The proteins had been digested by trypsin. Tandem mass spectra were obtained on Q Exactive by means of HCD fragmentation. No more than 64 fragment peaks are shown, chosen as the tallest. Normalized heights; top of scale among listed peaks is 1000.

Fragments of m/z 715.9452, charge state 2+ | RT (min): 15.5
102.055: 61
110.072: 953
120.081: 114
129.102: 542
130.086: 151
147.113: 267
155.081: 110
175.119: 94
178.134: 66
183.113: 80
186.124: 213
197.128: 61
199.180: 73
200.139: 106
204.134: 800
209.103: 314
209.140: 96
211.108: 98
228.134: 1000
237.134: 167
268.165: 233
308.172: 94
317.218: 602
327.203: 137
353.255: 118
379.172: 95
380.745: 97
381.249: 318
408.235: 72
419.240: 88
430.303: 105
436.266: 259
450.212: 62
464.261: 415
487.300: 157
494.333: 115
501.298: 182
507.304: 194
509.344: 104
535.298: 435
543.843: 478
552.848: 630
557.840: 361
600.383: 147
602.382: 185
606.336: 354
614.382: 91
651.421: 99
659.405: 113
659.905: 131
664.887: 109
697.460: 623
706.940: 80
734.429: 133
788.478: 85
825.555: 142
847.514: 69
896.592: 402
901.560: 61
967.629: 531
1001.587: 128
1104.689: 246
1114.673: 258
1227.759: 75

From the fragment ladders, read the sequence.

With m/z 715.9452 and charge 2+, the precursor has a neutral mass of 1429.876 Da.

The y series goes from the C-terminus, and its starting value is water plus a proton (19.018):
y1 147.113: +128.095 = K
y2 204.134: +57.021 = G
y3 317.218: +113.084 = L/I
y4 430.303: +113.085 = L/I
y ion 697.460: +267.157 = a gap, not read here
y ion 825.555: +128.095 = K
y ion 896.592: +71.037 = A
y ion 967.629: +71.037 = A
y ion 1104.689: +137.060 = H
From: last y ion; to: whole peptide (MH+); difference: 326.19 = a gap, not read here

b ladder, read from the N-terminal end, beginning with a proton (1.007):
b2 228.134: +227.127 = possibly A + R, or L/I + N, or Q + V (order not shown)
b3 327.203: +99.069 = V
b4 464.261: +137.058 = H
b5 535.298: +71.037 = A
b6 606.336: +71.038 = A
b7 734.429: +128.093 = K
b ion 1001.587: +267.158 = a gap, not read here
b ion 1114.673: +113.086 = L/I
b ion 1227.759: +113.086 = L/I
From the final b ion to the full peptide (MH+, water subtracted): 185.11 = possibly G + K (order not shown)

What the steps support is <227.127>VHAAK<267.158>LLGK; they leave the rest open. Mass does not tell L from I, so L stands for either.

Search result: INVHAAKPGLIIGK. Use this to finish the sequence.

227.127: IN, 227.127 by calculation
267.158: PGL, 267.158 by calculation
Whole peptide: calculated 1429.877 Da, measured 1429.876.

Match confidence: almost certain
Peak assignments: 147.113 -> y1, 204.134 -> y2, 317.218 -> y3, 430.303 -> y4, 697.460 -> y7, 825.555 -> y8, 896.592 -> y9, 967.629 -> y10, 1104.689 -> y11, 552.848 -> y11^2+, 602.382 -> y12^2+, 659.405 -> y13^2+, 228.134 -> b2, 327.203 -> b3, 464.261 -> b4, 535.298 -> b5, 606.336 -> b6, 734.429 -> b7, 1001.587 -> b10, 501.298 -> b10^2+, 1114.673 -> b11, 557.840 -> b11^2+, 1227.759 -> b12, 614.382 -> b12^2+, 129.102 -> y1-H2O, 130.086 -> y1-NH3, 186.124 -> y2-H2O, 211.108 -> b2-NH3, 200.139 -> a2, 436.266 -> a4, 507.304 -> a5, 706.940 -> precursor-H2O^2+, 155.081 -> int PG, 209.103 -> int HA, 209.140 -> int VH-CO, 237.134 -> int VH, 268.165 -> int PGL, 308.172 -> int VHA, 381.249 -> int PGLI, 408.235 -> int HAAK, 494.333 -> int PGLII, 110.072 -> immonium H, 659.905 -> y13^2+ M+1